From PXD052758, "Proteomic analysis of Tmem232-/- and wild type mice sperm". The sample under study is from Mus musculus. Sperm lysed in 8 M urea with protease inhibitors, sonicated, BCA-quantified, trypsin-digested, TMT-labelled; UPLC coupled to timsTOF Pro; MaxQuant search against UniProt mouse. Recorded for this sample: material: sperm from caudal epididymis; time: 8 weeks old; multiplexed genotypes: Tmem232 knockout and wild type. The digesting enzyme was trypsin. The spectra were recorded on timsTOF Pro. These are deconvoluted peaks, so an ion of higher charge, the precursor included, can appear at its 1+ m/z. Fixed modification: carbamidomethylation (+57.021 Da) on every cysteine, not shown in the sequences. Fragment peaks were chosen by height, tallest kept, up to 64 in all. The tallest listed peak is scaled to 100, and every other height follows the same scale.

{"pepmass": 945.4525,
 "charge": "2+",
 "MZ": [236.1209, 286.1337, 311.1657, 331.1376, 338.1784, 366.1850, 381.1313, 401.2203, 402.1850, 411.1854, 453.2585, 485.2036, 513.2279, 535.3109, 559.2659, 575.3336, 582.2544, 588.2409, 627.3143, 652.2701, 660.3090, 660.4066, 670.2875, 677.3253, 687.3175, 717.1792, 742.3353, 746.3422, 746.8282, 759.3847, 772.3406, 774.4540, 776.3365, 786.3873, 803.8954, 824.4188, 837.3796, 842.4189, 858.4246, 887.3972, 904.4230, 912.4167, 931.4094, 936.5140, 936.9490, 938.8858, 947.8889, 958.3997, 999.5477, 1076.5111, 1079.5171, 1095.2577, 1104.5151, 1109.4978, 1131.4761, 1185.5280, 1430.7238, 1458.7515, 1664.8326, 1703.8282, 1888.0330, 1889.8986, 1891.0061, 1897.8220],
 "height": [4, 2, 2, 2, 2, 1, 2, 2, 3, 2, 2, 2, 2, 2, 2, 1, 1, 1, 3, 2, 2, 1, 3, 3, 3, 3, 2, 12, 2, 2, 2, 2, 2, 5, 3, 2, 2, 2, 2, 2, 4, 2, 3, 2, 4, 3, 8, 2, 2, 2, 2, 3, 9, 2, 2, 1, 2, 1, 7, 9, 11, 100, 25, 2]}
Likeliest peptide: GEVICQVAEGNKEDVDK
Probability: 70%
Competing matches: other (confidence 30%)
Peak annotations: 588.24 y5-NH3 | 670.29 b6-NH3 | 687.32 b6 | 746.34 y13²⁺ | 786.39 b7 | 887.40 y8-NH3 | 904.42 y8 | 936.95 p-NH3²⁺ | 1104.52 y10 | 1703.83 y15 | 1889.90 p